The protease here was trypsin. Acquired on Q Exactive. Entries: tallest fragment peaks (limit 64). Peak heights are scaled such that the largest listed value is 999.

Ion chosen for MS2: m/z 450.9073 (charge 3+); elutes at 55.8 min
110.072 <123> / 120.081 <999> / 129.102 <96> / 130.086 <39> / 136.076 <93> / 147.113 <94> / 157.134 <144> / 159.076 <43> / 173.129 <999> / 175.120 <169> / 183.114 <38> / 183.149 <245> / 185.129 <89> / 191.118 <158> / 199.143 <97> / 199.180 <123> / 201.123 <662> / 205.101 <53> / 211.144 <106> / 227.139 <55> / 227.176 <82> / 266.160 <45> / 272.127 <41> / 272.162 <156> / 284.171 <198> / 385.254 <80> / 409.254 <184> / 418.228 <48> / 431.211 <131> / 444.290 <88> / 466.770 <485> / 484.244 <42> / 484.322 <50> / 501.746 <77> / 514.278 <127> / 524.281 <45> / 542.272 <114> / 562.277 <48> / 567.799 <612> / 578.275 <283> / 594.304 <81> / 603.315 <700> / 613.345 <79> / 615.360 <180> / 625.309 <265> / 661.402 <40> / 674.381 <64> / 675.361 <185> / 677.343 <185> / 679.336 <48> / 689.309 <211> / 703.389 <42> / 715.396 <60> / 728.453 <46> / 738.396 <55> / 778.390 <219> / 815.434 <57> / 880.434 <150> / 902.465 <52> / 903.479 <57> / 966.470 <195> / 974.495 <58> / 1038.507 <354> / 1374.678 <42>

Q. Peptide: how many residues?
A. It contains 12 residues.

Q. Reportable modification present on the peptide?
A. Yes. Reportable: oxidation on M10.

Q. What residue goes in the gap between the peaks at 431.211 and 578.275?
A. The gap comes to 147.064. The residue that fits is phenylalanine (F), residue mass 147.068.

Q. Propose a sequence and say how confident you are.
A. ISLASTTVFM(ox)HK (99%)

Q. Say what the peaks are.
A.
y1 147.113
y2 284.171
y3 431.211
y4 578.275
y5 677.343
y6 778.390
y8 966.470
b2 201.123
y1-H2O 129.102
y1-NH3 130.086
y2-H2O 266.160
y4-CH4SO 514.278
y5-CH4SO 613.345
b2-H2O 183.114
a2 173.129
internal-SLA 272.162
imm H 110.072
imm F 120.081
Another precursor seems to contribute: SSIMVPLR, 2+, precursor 451.76. Ions: y1 175.120, y3 385.254, y4 484.322, y5 615.360, y6 728.453